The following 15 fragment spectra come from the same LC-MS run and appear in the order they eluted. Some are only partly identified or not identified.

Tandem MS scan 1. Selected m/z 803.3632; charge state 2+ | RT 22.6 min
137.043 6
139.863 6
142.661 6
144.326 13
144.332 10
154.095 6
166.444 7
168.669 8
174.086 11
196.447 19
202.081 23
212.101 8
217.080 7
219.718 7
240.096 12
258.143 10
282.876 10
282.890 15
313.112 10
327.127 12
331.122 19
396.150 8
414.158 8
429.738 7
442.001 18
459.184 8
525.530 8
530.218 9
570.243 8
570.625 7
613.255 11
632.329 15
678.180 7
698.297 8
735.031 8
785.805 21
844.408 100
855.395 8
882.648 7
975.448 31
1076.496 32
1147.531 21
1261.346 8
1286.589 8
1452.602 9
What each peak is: 632.329 is y6, 844.408 is y8, 975.448 is y9, 1076.496 is y10, 1147.531 is y11, 202.081 is b2, 331.122 is b3, 459.184 is b4, 530.218 is b5, 258.143 is y2-NH3, 313.112 is b3-H2O, 613.255 is b6-H2O, 174.086 is a2, 217.080 is int(SE), 327.127 is int(PDN), 570.243 is int(PDNTAA)
Assignment: NSEQATMPDNTAAQK
How sure: confident, 99%
Modified residues: none; Monoisotopic mass: 1604.7100 Da; Precursor mass error: +1.1 ppm

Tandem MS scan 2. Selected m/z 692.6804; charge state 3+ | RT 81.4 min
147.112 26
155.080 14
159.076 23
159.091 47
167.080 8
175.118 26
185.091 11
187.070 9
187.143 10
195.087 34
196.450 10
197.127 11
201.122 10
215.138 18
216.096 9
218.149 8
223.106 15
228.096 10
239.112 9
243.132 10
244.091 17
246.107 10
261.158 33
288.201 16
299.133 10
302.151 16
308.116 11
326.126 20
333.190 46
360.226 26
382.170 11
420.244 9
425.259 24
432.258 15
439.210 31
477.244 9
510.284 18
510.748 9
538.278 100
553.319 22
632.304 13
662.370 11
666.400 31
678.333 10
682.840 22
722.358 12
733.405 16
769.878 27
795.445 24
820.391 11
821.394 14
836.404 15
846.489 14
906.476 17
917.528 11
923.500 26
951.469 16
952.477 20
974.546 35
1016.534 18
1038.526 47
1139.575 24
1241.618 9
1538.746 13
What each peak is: 175.118 is y1, 288.201 is y2, 425.259 is y3, 553.319 is y4, 666.400 is y5, 795.445 is y6, 923.500 is y7, 1038.526 is y8, 1139.575 is y9, 1538.746 is y13, 769.878 is y13^2, 195.087 is b2, 326.126 is b3, 439.210 is b4, 538.278 is b5, 722.358 is b7, 836.404 is b8, 906.476 is y7-NH3, 308.116 is b3-H2O, 510.748 is b10-H2O^2, 510.284 is a5, 167.080 is int(PS-H2O), 185.091 is int(PS), 197.127 is int(VP), 215.138 is int(EL-CO), 216.096 is int(NT), 243.132 is int(EL), 244.091 is int(DQ), 299.133 is int(PSN), 302.151 is int(GML)
Assignment: HGMLVPSNTTDQELQHIR
How sure: confident, 99%
Modified residues: none; Monoisotopic mass: 2075.0218 Da; Precursor mass error: -1.2 ppm; Species: Sparus aurata

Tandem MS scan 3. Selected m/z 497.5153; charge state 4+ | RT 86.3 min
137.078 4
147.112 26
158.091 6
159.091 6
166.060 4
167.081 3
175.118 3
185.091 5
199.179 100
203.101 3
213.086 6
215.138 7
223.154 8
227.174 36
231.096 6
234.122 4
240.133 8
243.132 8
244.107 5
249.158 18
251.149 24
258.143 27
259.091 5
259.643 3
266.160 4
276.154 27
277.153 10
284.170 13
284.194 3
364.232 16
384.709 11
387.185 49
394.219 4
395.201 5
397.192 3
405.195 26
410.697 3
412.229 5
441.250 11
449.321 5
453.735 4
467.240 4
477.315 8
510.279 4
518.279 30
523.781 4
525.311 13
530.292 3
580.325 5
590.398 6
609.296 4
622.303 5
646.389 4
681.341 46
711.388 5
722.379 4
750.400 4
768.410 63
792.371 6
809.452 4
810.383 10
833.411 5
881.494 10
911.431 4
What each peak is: 147.112 is y1, 276.154 is y2, 405.195 is y3, 203.101 is y3^2, 518.279 is y4, 259.643 is y4^2, 681.341 is y5, 810.383 is y6, 911.431 is y7, 227.174 is b2, 477.315 is b4, 590.398 is b5, 258.143 is y2-H2O, 387.185 is y3-H2O, 792.371 is y6-H2O, 530.292 is b9-NH3^2, 580.325 is b10-H2O^2, 199.179 is a2, 449.321 is a4, 213.086 is int(TE-H2O), 215.138 is int(IE-CO), 223.154 is int(LH-CO), 231.096 is int(TE), 243.132 is int(IE), 249.158 is int(YI-CO), 251.149 is int(LH), 259.091 is int(EE), 277.153 is int(YI), 364.232 is int(ILH)
Assignment: IILHLKDDQTEYIEEK
How sure: confident, 99%
Modified residues: none; Monoisotopic mass: 1986.0310 Da; Precursor mass error: +0.6 ppm
Another precursor seems to contribute: LLGWIQHK, charge 2, m/z 497.80; its peaks: 284.170 is y2, 284.194 is b3, 412.229 is y3, 525.311 is y4, 711.388 is y5, 768.410 is y6, 881.494 is y7

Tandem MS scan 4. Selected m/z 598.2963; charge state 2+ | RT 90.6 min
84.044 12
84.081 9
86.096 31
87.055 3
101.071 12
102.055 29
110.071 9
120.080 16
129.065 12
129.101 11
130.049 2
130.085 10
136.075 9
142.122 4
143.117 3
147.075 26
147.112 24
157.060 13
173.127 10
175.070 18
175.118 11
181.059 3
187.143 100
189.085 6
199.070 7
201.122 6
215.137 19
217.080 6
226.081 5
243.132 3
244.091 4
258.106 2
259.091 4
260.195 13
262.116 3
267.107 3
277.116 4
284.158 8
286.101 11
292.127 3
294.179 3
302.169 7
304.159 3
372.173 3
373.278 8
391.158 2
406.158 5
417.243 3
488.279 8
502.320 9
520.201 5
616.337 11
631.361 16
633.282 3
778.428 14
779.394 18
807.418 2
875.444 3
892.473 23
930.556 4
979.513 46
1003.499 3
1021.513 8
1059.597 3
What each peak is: 147.112 is y1, 260.195 is y2, 373.278 is y3, 502.320 is y4, 631.361 is y5, 778.428 is y6, 892.473 is y7, 1021.513 is y8, 175.070 is b2, 129.101 is y1-H2O, 130.085 is y1-NH3, 875.444 is y7-NH3, 1003.499 is y8-H2O, 157.060 is b2-H2O, 286.101 is b3-H2O, 147.075 is a2, 372.173 is int(EEL), 391.158 is int(ENF), 406.158 is int(FEE), 520.201 is int(ENFE), 84.044 is E-H2O immonium, 84.081 is K-NH3 immonium, 86.096 is L/I immonium, 87.055 is N immonium, 102.055 is E immonium, 120.080 is F immonium
Assignment: SSENFEELLK
How sure: confident, 99%
Modified residues: none; Monoisotopic mass: 1194.5768 Da; Precursor mass error: +1.0 ppm; Species: Sparus aurata
Another precursor seems to contribute: TISLYQAIER, charge 2, m/z 597.33; its peaks: 175.118 is y1, 215.137 is b2, 302.169 is b3, 304.159 is y2, 417.243 is y3, 488.279 is y4, 616.337 is y5, 779.394 is y6, 979.513 is y8

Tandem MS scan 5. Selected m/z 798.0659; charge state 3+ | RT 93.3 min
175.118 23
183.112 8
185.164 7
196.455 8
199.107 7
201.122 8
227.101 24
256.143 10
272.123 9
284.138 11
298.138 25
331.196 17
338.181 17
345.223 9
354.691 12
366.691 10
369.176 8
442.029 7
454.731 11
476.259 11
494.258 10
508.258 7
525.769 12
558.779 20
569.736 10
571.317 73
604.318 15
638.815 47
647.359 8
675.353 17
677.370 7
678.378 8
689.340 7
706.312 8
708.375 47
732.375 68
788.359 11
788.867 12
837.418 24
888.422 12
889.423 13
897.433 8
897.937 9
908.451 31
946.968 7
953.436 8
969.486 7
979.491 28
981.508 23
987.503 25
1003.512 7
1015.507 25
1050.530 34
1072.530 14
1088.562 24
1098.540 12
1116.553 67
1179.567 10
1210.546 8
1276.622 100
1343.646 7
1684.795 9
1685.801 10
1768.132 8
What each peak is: 175.118 is y1, 345.223 is y3, 571.317 is y5, 708.375 is y6, 354.691 is y6^2, 837.418 is y7, 908.451 is y8, 454.731 is y8^2, 979.491 is y9, 1050.530 is y10, 525.769 is y10^2, 1179.567 is y11, 1276.622 is y12, 638.815 is y12^2, 689.340 is y13^2, 476.259 is b4, 604.318 is b5, 675.353 is b6, 338.181 is b6^2, 732.375 is b7, 366.691 is b7^2, 1015.507 is b9, 508.258 is b9^2, 1116.553 is b10, 558.779 is b10^2, 1684.795 is b16, 1098.540 is b10-H2O, 647.359 is a6, 1088.562 is a10, 199.107 is int(TP), 227.101 is int(PE), 256.143 is int(PW-CO), 272.123 is int(EAA), 284.138 is int(PW), 298.138 is int(PEA), 369.176 is int(PEAA), 1685.801 is b16 iso1
Assignment: RGYVQAGPWTPEAAAEHPEAVR
How sure: confident, 99%
Modified residues: none; Monoisotopic mass: 2391.1720 Da; Precursor mass error: +1.6 ppm

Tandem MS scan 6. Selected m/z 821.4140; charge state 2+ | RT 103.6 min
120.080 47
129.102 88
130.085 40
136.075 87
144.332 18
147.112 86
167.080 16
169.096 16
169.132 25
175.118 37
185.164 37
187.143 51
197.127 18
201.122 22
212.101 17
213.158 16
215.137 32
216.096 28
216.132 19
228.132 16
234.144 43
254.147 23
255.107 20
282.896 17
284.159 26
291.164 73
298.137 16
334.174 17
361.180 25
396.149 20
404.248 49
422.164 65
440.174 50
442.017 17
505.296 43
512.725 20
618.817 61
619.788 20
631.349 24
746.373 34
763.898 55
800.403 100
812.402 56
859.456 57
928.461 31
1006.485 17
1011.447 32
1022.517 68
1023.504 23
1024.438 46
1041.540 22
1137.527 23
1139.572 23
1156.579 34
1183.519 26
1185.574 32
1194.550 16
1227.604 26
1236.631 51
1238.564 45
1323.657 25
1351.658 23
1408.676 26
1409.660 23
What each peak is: 147.112 is y1, 234.144 is y2, 291.164 is y3, 404.248 is y4, 505.296 is y5, 763.898 is y14^2, 1024.438 is b9, 512.725 is b9^2, 1137.527 is b10, 1238.564 is b11, 619.788 is b11^2, 1351.658 is b12, 1408.676 is b13, 129.102 is y1-H2O, 130.085 is y1-NH3, 216.132 is y2-H2O, 255.107 is b2-NH3, 1323.657 is a12, 812.402 is precursor-H2O^2, 120.080 is F immonium
Assignment: DREGFFTNGLTLGSK
How sure: confident, 99%
Modified residues: none; Monoisotopic mass: 1640.8158 Da; Precursor mass error: -1.5 ppm; Species: Sparus aurata

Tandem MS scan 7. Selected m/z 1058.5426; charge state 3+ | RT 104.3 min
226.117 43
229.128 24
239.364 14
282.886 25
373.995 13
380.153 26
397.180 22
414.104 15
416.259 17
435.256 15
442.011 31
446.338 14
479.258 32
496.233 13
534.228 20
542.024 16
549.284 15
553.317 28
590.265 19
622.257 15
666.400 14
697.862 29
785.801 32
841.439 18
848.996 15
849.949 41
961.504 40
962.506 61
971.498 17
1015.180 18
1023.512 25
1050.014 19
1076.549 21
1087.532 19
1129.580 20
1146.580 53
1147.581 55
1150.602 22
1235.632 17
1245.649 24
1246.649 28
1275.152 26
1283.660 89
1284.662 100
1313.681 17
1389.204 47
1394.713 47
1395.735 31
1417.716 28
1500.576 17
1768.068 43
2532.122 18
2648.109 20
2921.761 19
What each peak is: 416.259 is y3, 553.317 is y4, 666.400 is y5, 1150.602 is y9, 1394.713 is y11, 697.862 is y11^2, 1023.512 is y20^2, 1087.532 is y22^2, 1283.660 is y26^2, 1389.204 is y29^2, 1417.716 is y30^2, 397.180 is b5, 1275.152 is y26-NH3^2, 380.153 is b5-NH3, 534.228 is b7-NH3, 590.265 is b8-H2O
Assignment: GGPQGPGGPPVVAGGPGGAGGPTPFNQNQLHQLR
How sure: fairly confident, 90%
Modified residues: none; Monoisotopic mass: 3172.5915 Da; Precursor mass error: +4.6 ppm; Species: Sparus aurata

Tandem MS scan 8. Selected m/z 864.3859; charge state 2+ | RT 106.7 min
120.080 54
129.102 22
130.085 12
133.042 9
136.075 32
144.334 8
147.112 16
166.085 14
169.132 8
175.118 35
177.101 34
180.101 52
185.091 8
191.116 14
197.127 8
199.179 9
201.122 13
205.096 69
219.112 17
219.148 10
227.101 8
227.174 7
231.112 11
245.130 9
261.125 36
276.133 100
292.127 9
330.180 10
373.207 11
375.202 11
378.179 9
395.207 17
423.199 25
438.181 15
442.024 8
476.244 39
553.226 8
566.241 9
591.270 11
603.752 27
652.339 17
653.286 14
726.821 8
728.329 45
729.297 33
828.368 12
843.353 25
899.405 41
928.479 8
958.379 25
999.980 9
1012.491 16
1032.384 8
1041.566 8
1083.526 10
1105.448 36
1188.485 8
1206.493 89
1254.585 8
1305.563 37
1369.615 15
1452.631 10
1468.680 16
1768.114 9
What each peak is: 175.118 is y1, 476.244 is y4, 591.270 is y5, 728.329 is y6, 843.353 is y7, 958.379 is y8, 1105.448 is y9, 553.226 is y9^2, 1206.493 is y10, 603.752 is y10^2, 1305.563 is y11, 653.286 is y11^2, 1452.631 is y12, 726.821 is y12^2, 205.096 is b2, 276.133 is b3, 423.199 is b4, 1188.485 is y10-H2O, 177.101 is a2, 395.207 is a4, 191.116 is int(FA-CO), 201.122 is int(VT), 219.112 is int(FA), 120.080 is F immonium
Assignment: GFAFVTFDDHDSVDR
How sure: confident, 99%
Modified residues: none; Monoisotopic mass: 1726.7587 Da; Precursor mass error: -0.8 ppm; Species: Sparus aurata

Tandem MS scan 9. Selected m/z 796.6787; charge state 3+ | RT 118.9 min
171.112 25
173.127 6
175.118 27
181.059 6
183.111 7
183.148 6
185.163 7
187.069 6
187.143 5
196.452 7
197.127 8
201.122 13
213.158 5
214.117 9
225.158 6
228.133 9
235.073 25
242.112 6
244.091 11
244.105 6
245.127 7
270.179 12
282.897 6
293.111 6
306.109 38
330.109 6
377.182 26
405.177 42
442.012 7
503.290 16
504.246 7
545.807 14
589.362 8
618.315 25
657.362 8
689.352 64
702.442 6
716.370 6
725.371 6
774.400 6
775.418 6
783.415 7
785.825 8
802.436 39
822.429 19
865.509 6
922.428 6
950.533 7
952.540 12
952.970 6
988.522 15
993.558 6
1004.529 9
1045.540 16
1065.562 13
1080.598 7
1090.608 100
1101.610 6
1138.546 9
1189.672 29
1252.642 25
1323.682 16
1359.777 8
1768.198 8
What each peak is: 175.118 is y1, 503.290 is y4, 618.315 is y5, 689.352 is y6, 802.436 is y7, 988.522 is y8, 1045.540 is y9, 244.091 is int(DAG)
Assignment: AAYEDGFDQC[Carbamidomethyl]DAGWIADQTVR
How sure: fairly confident, 90%
Modified residues: carbamidomethylation on C10; Monoisotopic mass: 2387.0124 Da; Precursor mass error: +0.8 ppm
Another precursor seems to contribute: SM[Oxidation]AVVPPISLSTTFK, charge 2, m/z 797.43; its peaks: 235.073 is b2, 306.109 is b3, 405.177 is b4, 504.246 is b5, 783.415 is y7, 993.558 is y9, 1090.608 is y10, 1189.672 is y11, 1359.777 is y13

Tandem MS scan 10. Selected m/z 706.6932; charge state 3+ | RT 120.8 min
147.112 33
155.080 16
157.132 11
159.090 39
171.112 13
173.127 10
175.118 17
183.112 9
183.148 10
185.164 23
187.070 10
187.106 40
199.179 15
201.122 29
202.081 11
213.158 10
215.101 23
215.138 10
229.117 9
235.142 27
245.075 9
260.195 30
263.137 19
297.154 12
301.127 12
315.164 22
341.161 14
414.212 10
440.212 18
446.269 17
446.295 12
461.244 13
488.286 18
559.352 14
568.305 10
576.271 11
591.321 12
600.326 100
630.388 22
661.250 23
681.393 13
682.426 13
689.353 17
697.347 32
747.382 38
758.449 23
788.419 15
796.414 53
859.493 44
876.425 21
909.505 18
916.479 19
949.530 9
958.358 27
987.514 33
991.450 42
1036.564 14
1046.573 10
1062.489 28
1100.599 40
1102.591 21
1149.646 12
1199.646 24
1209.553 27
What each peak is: 147.112 is y1, 260.195 is y2, 446.295 is y4, 747.382 is y7, 876.425 is y8, 991.450 is y9, 1062.489 is y10, 1209.553 is y11, 229.117 is b2, 697.347 is b6, 796.414 is b7, 909.505 is b8, 215.138 is y4-NH3^2, 201.122 is a2, 440.212 is int(PENV)
Assignment: DLKPENVLFADEGEDSVLK
How sure: confident, 99%
Modified residues: none; Monoisotopic mass: 2117.0528 Da; Precursor mass error: +2.3 ppm; Species: Sparus aurata

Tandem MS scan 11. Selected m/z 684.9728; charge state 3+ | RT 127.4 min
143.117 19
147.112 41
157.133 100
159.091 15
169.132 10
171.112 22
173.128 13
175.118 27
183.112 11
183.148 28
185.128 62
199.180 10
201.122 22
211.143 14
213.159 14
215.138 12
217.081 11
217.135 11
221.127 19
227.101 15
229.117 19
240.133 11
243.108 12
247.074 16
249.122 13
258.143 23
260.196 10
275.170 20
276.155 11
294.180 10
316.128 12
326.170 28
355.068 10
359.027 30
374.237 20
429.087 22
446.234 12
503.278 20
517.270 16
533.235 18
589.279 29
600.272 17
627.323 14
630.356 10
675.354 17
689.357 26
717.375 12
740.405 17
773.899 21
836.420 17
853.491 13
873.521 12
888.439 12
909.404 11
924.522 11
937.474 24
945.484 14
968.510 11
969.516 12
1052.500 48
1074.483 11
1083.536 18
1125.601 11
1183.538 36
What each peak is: 175.118 is y1, 446.234 is y4, 517.270 is y5, 630.356 is y6, 888.439 is y8
Assignment: AMEADMLQM[Oxidation]QEELAAAER
How sure: tentative, 45%
Alternative assignments: AMEADM[Oxidation]LQMQEELAAAER, doubtful, 25%; AM[Oxidation]EADMLQMQEELAAAER, doubtful, 15%
Species: Sparus aurata

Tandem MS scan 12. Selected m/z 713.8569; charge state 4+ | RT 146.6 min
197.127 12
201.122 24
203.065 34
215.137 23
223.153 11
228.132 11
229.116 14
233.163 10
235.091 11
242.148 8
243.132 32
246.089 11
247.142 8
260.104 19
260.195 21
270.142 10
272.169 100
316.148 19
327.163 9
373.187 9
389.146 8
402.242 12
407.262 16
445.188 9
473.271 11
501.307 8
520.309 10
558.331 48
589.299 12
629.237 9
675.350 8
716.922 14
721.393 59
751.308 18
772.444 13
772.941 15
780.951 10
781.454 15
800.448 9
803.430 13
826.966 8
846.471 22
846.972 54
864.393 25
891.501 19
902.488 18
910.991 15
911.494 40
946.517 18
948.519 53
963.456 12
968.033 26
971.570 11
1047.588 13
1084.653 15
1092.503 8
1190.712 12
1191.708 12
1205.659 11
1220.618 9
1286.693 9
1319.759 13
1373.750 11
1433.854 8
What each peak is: 402.242 is y3, 501.307 is y4, 558.331 is y5, 721.393 is y6, 891.501 is y8, 948.519 is y9, 1047.588 is y10, 1205.659 is y12, 1373.750 is y14, 751.308 is b6, 864.393 is b7, 963.456 is b8, 1092.503 is b9, 235.091 is a2, 228.132 is int(AVG), 327.163 is int(PASA), 473.271 is int(PVYL)
Assignment: MMEPVYLVEVQC[Carbamidomethyl]PASAVGGIYGVLNR
How sure: confident, 99%
Modified residues: carbamidomethylation on C12; Monoisotopic mass: 2851.4071 Da; Precursor mass error: -3.0 ppm

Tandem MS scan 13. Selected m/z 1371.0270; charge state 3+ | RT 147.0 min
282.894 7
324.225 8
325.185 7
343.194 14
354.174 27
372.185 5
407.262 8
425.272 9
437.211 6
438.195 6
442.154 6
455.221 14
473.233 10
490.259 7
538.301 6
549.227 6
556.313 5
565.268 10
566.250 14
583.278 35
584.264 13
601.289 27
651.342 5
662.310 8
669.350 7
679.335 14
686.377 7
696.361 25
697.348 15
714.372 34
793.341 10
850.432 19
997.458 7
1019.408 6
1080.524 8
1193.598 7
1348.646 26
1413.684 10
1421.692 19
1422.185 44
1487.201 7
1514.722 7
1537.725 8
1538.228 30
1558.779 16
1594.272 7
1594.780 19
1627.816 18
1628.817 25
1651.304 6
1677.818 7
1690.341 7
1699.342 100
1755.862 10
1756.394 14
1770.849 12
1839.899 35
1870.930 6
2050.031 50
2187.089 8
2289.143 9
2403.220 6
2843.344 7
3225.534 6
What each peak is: 850.432 is y7, 1080.524 is y9, 1193.598 is y10, 1413.684 is y12, 1514.722 is y13, 1627.816 is y14, 1839.899 is y16, 2050.031 is y18, 2187.089 is y19, 1421.692 is y25^2, 1487.201 is y26^2, 1537.725 is y27^2, 1594.272 is y28^2, 1699.342 is y30^2, 1755.862 is y31^2, 372.185 is b4, 473.233 is b5, 601.289 is b6, 714.372 is b7, 1690.341 is y30-H2O^2, 354.174 is b4-H2O, 455.221 is b5-H2O, 583.278 is b6-H2O, 584.264 is b6-NH3, 696.361 is b7-H2O, 697.348 is b7-NH3, 1651.304 is b31-NH3^2, 686.377 is a7, 324.225 is int(IPI), 325.185 is int(ITQ-H2O), 343.194 is int(ITQ), 425.272 is int(PILT), 442.154 is int(PNDD), 556.313 is int(PILTM), 1422.185 is y25^2 iso1, 1594.780 is y28^2 iso1, 1628.817 is y14 iso1
Assignment: NGSITQIPILTMPNDDITHPIPDLTGYITEGQVYIDR
How sure: tentative, 60%
Alternative assignments: NGSITQIPILTMPNDDITHPIPDLTGYITEGQIYVDR, doubtful, 30%

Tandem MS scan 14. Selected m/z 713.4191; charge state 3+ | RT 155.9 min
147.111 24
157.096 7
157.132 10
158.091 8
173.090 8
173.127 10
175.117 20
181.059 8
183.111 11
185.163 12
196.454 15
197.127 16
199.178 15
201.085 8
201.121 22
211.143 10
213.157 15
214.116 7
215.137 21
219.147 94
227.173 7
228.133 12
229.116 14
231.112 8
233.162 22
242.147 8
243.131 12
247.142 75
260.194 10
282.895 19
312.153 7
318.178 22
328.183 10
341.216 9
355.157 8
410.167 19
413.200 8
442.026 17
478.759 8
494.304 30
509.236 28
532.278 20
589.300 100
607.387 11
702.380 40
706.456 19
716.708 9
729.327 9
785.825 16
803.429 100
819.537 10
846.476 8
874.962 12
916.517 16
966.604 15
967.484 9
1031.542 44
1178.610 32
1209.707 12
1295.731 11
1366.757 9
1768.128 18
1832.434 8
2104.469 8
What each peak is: 147.111 is y1, 494.304 is y4, 607.387 is y5, 706.456 is y6, 819.537 is y7, 966.604 is y8, 1295.731 is y13, 247.142 is b2, 318.178 is b3, 219.147 is a2
Assignment: FVAIIVEASGGGAFLVLPLHK
How sure: confident, 98%
Modified residues: none; Monoisotopic mass: 2137.2299 Da; Precursor mass error: +2.6 ppm; Species: Sparus aurata

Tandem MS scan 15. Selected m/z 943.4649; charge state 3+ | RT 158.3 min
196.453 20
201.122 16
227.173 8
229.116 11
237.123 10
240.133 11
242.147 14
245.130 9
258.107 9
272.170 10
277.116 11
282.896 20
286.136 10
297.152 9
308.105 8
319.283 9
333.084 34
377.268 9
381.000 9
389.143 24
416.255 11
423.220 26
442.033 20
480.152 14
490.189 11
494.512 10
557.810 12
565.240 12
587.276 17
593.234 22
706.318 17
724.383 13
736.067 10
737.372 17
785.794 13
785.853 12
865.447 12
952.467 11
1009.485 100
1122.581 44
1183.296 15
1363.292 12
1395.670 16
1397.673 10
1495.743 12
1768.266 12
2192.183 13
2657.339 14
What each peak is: 423.220 is y3, 737.372 is y6, 865.447 is y7, 952.467 is y8, 1009.485 is y9, 1122.581 is y10, 1395.670 is y12, 333.084 is b3, 480.152 is b4, 593.234 is b5, 706.318 is b6, 565.240 is a5, 201.122 is int(LD-CO), 227.173 is int(IL), 229.116 is int(LD), 277.116 is int(FE), 286.136 is int(DLG), 308.105 is int(C[Carbamidomethyl]F)
Assignment: GDC[Carbamidomethyl]FILDLGETIVSWIGSQSNIFEK
How sure: fairly confident, 90%
Modified residues: carbamidomethylation on C3; Monoisotopic mass: 2827.3738 Da; Precursor mass error: -0.3 ppm; Species: Sparus aurata

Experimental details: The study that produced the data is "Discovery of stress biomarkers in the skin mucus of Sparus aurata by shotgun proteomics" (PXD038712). Source organism: Sparus aurata. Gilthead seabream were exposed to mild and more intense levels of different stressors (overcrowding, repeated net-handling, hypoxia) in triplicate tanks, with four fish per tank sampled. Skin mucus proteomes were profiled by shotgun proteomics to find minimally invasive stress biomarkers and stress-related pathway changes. Digestion was done with trypsin. MS/MS acquired on Q Exactive.